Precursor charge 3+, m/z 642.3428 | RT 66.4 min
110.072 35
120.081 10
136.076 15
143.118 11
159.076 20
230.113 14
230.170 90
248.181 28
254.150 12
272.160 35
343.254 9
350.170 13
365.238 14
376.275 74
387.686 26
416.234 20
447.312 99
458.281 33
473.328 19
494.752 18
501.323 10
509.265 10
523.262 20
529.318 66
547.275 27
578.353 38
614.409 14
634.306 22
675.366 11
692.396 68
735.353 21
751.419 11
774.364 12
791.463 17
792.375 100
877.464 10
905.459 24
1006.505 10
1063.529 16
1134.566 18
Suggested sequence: (tmt)-DAMSTGLTGAVNMAK(tmt)
Match probability: 99%
Matched intensity: 68%
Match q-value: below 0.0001
From protein: Perilipin-4 (PLIN4, A0A3Q2LFC7)
Location: 169-183
Protein's organism: Equus caballus
Measured neutral mass: 1924.007 Da
Ion assignments: y1 (376.28); y2 (447.31); y3 (578.35); y4 (692.40); y5 (791.46); b2 (416.23); b3 (547.28); b4 (634.31); b5 (735.35); b6 (792.38); b7 (905.46); b8 (1006.51); b9 (1063.53); b10 (1134.57); y4-NH3 (675.37); b6-H2O (774.36); a7 (877.46); int(TG) (159.08); int(TGA) (230.11); int(TGL-H2O) (254.15); int(TGL) (272.16); tag ion (230.17)

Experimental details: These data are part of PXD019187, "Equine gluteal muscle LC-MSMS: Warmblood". The sample was prepared from Equus caballus. The study asks which molecular changes drive myofibrillar myopathy (MFM) in Warmblood horses. Gluteus medius biopsies from 5 MFM and 4 control Warmblood horses were profiled by TMT10 quantitative proteomics alongside a separate mRNA-seq dataset. Sample conditions: strain: Warmblood; material: gluteus medius muscle; mixed groups: myofibrillar myopathy and control horses in one TMT10 set; extract: RIPA buffer protein extract, tryptic peptides. Digestion was done with trypsin. Spectrometer: Q Exactive HF.